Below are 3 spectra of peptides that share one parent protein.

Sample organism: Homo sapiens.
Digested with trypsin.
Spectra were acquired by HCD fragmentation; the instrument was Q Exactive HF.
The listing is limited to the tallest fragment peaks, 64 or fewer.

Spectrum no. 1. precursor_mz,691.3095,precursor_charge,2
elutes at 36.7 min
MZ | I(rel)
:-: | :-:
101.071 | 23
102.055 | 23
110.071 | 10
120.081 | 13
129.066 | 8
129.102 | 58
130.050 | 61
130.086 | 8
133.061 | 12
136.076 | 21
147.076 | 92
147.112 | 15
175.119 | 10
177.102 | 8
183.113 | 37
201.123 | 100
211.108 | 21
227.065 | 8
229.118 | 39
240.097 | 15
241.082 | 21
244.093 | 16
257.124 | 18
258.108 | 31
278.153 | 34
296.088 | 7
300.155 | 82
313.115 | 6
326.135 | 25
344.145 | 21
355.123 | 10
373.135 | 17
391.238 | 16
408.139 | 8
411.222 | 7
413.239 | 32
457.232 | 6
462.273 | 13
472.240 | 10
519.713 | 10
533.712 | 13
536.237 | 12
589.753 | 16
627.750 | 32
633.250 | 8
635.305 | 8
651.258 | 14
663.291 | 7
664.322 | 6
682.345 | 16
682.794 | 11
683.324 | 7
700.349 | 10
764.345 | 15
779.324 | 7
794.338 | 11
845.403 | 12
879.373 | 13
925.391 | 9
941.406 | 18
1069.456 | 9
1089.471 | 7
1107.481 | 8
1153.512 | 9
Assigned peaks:
101.071	imm Q
102.055	a1+
129.066	y1-H2O+
130.050	y1-NH3+
136.076	imm Y
147.076	y1+
201.123	a2+
211.108	b2-H2O+
229.118	b2+
244.093	int(DQ)
257.124	y2-H2O+
258.108	y2-NH3+
326.135	b3-H2O+
344.145	b3+
373.135	y3-NH3+
408.139	int(DYE)
457.232	b4+
472.240	int(DLKD)
536.237	int(KDYE)
682.345	b6-H2O+
682.794	precursor-NH3++
683.324	b6-NH3+
700.349	b6+
845.403	b7-H2O+
925.391	y7+
1089.471	b9-H2O+
1107.481	b9+
1153.512	y9+
Possible sequences:
* EVDLKDYEDQQ (confidence 99%)

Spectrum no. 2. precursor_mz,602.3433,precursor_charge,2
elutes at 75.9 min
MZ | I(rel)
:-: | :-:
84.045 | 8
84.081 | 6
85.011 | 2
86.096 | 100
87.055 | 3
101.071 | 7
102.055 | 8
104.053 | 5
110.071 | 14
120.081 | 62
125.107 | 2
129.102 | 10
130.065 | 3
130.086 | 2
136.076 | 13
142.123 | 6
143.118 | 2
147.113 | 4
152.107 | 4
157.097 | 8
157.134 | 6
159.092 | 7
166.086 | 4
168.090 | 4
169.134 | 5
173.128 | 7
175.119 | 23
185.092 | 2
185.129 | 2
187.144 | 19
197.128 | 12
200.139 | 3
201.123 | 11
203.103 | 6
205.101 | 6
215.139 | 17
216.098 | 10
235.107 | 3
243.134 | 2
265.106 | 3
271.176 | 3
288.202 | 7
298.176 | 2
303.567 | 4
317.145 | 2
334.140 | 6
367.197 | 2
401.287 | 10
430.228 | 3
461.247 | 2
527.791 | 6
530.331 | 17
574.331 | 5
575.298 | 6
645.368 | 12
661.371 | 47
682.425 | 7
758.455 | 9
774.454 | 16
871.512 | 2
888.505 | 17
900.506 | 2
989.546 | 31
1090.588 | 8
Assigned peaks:
84.045	imm E-H2O
86.096	imm L/I
87.055	imm N
102.055	imm E
104.053	imm M
175.119	y1+
185.092	int(TT-H2O)
187.144	a2+
197.128	b2-H2O+
203.103	int(TT)
215.139	b2+
216.098	int(TN)
243.134	int(EI)
271.176	y2-NH3+
288.202	y2+
298.176	b3-H2O+
317.145	int(TTN)
401.287	y3+
430.228	b4+
530.331	y4+
661.371	y5+
774.454	y6+
888.505	y7+
989.546	y8+
1090.588	y9+
Possible sequences:
* LTTNIMEILR (confidence 99%)

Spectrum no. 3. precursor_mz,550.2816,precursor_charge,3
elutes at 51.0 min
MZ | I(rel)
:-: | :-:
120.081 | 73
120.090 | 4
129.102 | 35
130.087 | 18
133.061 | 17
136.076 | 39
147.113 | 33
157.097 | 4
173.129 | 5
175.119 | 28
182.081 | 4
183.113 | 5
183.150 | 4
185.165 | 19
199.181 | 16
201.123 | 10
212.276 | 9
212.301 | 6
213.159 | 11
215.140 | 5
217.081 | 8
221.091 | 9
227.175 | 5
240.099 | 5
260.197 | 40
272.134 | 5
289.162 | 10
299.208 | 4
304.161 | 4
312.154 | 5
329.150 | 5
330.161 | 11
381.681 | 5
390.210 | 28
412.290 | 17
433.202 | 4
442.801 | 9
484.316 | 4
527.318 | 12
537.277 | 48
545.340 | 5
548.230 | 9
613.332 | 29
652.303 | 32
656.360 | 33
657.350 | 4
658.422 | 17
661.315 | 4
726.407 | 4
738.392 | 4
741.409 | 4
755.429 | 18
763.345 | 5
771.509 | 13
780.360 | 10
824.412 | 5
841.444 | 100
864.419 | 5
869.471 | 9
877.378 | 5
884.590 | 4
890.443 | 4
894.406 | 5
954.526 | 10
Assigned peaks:
120.081	imm F
175.119	y1+
272.134	y2-NH3+
289.162	y2+
299.208	b3+
381.681	y6-H2O++
390.210	y3+
412.290	b4+
527.318	b5+
537.277	y4+
652.303	y5+
656.360	b6+
755.429	b7+
780.360	y6+
869.471	b8+
877.378	y7-NH3+
894.406	y7+
Possible sequences:
* KGLIDEVNQDFTNR (confidence 99%)

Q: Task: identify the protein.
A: Fibrinogen alpha chain (FGA, P02671).

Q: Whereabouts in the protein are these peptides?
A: KGLIDEVNQDFTNR (71-84), LTTNIMEILR (105-114), EVDLKDYEDQQ (191-201).

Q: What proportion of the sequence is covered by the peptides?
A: Of the 866 residues in the protein, the peptides cover 35, or 4%.